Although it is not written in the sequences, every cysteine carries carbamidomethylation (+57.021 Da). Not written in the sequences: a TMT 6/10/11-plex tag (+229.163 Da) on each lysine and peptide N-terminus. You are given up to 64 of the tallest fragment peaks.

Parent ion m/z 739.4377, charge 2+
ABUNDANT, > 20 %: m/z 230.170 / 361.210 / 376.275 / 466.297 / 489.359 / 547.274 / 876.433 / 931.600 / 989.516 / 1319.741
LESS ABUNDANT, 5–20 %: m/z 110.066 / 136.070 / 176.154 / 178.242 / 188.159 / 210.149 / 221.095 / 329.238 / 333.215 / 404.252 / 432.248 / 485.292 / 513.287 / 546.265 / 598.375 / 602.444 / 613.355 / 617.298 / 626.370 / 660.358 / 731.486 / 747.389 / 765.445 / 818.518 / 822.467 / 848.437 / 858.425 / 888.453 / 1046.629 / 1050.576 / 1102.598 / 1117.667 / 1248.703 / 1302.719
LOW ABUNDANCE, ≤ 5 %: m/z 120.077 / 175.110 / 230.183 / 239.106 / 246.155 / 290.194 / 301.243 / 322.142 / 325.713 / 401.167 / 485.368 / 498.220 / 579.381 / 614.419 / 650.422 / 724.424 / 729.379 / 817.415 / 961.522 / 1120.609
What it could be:
- MADLSELLK (confident, 99%)
Mods: only the fixed ones; Molecular formula: C60[13C]8H118N12[15N]2O19S; Monoisotopic mass: 1476.8627 Da; Explained intensity: 63%; Cleavages seen: 8 of 8; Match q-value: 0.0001; Protein: Heme oxygenase 2 (HMOX2, P30519); Observed mass: 1476.861 Da
Marked peaks: [(230.170, "whole tag"), (333.215, "a1"), (361.210, "b1"), (376.275, "y1"), (404.252, "a2"), (432.248, "b2"), (489.359, "y2"), (547.274, "b3"), (602.444, "y3"), (660.358, "b4"), (729.379, "b5-H2O"), (731.486, "y4"), (747.389, "b5"), (818.518, "y5"), (848.437, "a6"), (858.425, "b6-H2O"), (876.433, "b6"), (931.600, "y6"), (961.522, "a7"), (989.516, "b7"), (1046.629, "y7"), (1102.598, "b8"), (1117.667, "y8")]

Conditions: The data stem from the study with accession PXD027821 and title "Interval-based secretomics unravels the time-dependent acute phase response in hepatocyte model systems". The material is from Homo sapiens. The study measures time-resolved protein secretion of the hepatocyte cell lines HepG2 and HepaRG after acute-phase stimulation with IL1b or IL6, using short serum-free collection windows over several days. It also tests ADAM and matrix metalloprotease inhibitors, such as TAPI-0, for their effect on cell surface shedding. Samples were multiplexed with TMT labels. Sample conditions: material: secretome (cell culture supernatant). The protease here was trypsin. Instrument for these spectra: Q Exactive.